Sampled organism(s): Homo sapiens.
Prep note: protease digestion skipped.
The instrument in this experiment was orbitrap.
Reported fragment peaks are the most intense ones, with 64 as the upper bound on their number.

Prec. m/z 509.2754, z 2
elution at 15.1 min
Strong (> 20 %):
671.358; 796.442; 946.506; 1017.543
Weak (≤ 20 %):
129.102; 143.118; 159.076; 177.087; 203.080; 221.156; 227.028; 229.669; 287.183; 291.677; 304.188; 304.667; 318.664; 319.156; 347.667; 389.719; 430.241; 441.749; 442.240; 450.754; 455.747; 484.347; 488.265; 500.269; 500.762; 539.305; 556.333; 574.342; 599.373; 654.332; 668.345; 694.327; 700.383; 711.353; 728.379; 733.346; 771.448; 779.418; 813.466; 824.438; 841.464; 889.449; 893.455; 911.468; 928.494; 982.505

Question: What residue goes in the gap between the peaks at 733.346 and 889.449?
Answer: Peak-to-peak difference 156.103; matches arginine (R), residue mass 156.101.

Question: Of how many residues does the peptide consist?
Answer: Residues: 9.

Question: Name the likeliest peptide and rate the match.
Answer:
1) KRRDDGLSA, near certain, 99%

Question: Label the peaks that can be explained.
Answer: 1017.543 is precursor; 671.358 is b5; 813.466 is a7; 711.353 is b6-NH3; 824.438 is b7-NH3; 556.333 is b4; 177.087 is y2; 728.379 is b6; 654.332 is b5-NH3; 928.494 is b8; 500.762 is precursor-NH3^2; 539.305 is b4-NH3; 911.468 is b8-NH3; 841.464 is b7; 700.383 is a6; 500.269 is precursor-H2O^2; 889.449 is y8; 455.747 is b8-H2O^2; 159.076 is y2-H2O; 733.346 is y7

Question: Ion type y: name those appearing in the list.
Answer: y2, y7 and y8.